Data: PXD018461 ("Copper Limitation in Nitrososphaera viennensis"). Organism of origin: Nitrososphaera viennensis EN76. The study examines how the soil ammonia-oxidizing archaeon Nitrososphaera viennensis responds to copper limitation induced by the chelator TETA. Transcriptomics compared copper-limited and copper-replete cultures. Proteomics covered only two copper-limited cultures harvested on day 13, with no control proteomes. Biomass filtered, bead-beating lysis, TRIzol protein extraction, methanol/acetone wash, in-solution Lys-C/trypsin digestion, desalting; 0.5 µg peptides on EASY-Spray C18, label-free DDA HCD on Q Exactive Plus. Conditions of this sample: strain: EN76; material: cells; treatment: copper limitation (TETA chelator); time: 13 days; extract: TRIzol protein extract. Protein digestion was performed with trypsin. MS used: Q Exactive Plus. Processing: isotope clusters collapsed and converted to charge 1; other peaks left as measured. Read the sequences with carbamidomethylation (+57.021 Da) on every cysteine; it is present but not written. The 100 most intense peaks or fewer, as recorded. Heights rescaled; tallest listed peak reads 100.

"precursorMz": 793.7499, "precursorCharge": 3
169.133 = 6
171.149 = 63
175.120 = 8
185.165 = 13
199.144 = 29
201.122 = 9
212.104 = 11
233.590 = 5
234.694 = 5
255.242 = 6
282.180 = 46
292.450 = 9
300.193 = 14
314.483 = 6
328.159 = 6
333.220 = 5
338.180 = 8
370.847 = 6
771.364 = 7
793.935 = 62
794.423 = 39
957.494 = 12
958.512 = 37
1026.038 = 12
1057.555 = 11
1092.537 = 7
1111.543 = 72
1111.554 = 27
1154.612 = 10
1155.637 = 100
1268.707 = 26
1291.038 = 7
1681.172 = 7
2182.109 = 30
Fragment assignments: 175.120 -> y1 +R, 771.364 -> y5, 1111.543 -> y9, 199.144 -> b2 +VV, 1155.637 -> b11, 1268.707 -> b12 +L, 171.149 -> a2
Best match: VVMAAEGRIEVLPGSVHLWCR
Probability: 90%
Modified residues: only the fixed ones
Chemical formula: C105H171N31O28S2
Calculated monoisotopic mass: 2378.2351 Da
Mass error: -3.0 ppm
Protein: Uncharacterized protein (NVIE_027770, A0A060HKL0)
Protein's organism: Nitrososphaera viennensis
Order not fixed by the main ion series: M3-V11, P13-V16, H17-C20